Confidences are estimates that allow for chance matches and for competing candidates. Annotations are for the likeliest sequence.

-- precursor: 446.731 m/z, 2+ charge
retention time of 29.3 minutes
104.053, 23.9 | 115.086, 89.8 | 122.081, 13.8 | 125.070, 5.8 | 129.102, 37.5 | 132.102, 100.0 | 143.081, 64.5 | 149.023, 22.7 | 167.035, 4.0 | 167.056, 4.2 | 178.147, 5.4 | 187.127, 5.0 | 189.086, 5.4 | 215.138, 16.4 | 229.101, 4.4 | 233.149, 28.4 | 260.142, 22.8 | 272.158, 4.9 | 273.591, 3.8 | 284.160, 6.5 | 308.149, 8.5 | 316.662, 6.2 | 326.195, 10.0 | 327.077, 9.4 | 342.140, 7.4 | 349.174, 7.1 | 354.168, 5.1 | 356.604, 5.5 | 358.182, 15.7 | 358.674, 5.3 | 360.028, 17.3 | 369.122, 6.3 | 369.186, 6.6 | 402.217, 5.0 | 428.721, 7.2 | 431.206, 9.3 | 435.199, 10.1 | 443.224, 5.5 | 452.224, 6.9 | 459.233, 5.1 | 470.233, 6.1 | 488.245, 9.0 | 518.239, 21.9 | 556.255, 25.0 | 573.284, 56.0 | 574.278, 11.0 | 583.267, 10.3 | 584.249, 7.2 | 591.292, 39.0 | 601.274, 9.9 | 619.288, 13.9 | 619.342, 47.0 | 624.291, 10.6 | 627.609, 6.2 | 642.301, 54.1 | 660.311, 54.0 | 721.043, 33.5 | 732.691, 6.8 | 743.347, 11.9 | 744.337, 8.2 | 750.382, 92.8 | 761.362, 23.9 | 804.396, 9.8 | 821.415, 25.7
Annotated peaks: 104.053 is M immonium, 115.086 is a2, 125.070 is b2-H2O, 132.102 is y1, 143.081 is b2, 189.086 is int ST, 215.138 is y2-H2O, 233.149 is y2, 260.142 is int MK, 402.217 is b4, 431.206 is int MKGN, 459.233 is b5, 556.255 is b6-NH3, 573.284 is b6, 619.342 is y6, 642.301 is b7-H2O, 660.311 is b7, 743.347 is b8-H2O, 744.337 is b8-NH3, 750.382 is y7, 761.362 is b8, 804.396 is y8-NH3, 821.415 is y8
Sequences that fit:
1. AAMKGNSTL - 99%
Molecular formula: C36H65N11O13S
Calculated mass: 891.4484 Da
Matched intensity: 64%
Cleavages seen: 8 of 8
From protein: Leucine-rich repeat-containing protein 41 (LRRC41, Q15345)
Species: Homo sapiens

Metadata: The sample was taken from Homo sapiens. The study asks whether proteasome-catalyzed peptide cis-splicing generates HLA class I-bound HIV-1 epitopes on infected cells. HLA-I peptides were immunoprecipitated from HIV-1-infected and uninfected human cell lines (C8166 T cells and CD4.221 single HLA allele transfectants) and sequenced de novo by LC-MS/MS to find spliced viral peptides. Sample conditions: strain: CD4.221 HLA-C*03:03 transfectant; material: B cell line cells; treatment: HIV-1 NL4-3 infection; extract: HLA class I-bound peptides (W6/32 immunoprecipitation). No protease step here; the peptides were measured undigested. Run on Orbitrap Fusion Lumos.